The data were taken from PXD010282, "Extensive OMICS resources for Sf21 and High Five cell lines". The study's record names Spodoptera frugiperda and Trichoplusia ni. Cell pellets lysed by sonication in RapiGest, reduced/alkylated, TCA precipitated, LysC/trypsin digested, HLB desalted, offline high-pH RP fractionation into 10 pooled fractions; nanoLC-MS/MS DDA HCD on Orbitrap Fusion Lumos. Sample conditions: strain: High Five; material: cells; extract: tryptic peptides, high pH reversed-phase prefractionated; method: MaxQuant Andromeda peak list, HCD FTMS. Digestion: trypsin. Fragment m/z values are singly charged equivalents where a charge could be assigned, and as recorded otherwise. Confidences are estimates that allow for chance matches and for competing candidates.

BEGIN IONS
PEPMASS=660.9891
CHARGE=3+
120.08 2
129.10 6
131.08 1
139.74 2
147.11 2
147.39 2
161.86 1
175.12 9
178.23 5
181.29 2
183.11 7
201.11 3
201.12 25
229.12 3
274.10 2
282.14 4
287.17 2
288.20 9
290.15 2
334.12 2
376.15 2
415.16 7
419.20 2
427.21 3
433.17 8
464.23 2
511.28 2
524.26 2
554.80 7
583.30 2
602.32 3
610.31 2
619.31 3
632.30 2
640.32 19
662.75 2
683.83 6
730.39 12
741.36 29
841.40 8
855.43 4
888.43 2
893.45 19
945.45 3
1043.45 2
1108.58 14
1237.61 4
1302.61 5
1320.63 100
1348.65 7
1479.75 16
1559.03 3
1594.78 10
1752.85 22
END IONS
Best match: EVASDLEESKYQNAELR, probability 99%
PTMs: none
Precursor error: +0.9 ppm
Matched intensity: 44%
Cleavages seen: 13 of 16
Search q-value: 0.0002
Neutral mass: 1979.945 Da
Order not fixed by the main ion series: E1-V2, N13-E15
Interpreted peaks: {"a(2)": 201.12, "y(15)": 1752.85, "y(7)": 893.45, "y(12)": 1479.75, "y(9)": 1108.58, "y(6)": 730.39, "y(13)": 1594.78, "y(1)": 175.12, "y(2)": 288.20, "y(14)²⁺": 841.40, "y(9)²⁺": 554.80, "y(11)-H2O": 1348.65, "y(11)²⁺": 683.83, "y(10)": 1237.61, "b(3)-H2O": 282.14, "b(2)": 229.12, "y(5)": 602.32, "y(10)²⁺": 619.31, "y(8)²⁺": 511.28, "int. ASD": 274.10, "y(10)-H2O²⁺": 610.31}